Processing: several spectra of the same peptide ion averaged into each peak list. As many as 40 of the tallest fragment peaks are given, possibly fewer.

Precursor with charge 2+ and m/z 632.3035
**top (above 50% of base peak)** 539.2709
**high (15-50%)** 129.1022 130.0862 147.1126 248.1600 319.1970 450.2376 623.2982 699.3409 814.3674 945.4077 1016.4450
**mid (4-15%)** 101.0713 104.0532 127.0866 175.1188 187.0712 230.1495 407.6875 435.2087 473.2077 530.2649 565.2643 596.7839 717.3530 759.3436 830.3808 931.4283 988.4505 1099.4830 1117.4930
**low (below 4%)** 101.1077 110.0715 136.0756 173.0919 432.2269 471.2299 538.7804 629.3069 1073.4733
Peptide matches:
1) AN[Deamidated]QRLDN[Deamidated]MATK	99%
Molecular formula: C50H86N16O20S; Calculated mass: 1262.5925 Da; Intensity explained: 90%; Bonds covered: 8 of 10; Protein's organism: Escherichia coli
Fragment ions: {"539.2709": "y9^2", "147.1126": "y1", "248.1600": "y2", "814.3674": "b7", "129.1022": "y1-18", "450.2376": "y4", "1016.4450": "b9", "130.0862": "y1-17", "945.4077": "b8", "699.3409": "b6", "319.1970": "y3", "623.2982": "p-18^2", "565.2643": "y5", "530.2649": "y9-18^2", "230.1495": "y2-18", "1117.4930": "b10", "596.7839": "y10^2", "988.4505": "a9", "104.0532": "immonium M", "101.0713": "immonium Q", "1099.4830": "b10-18", "187.0712": "b2", "407.6875": "b7^2", "473.2077": "b8^2", "471.2299": "b4", "173.0919": "internal AT", "432.2269": "y4-18", "101.1077": "immonium K"}

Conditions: The sample was taken from Escherichia coli. Fragmentation was done with HCD.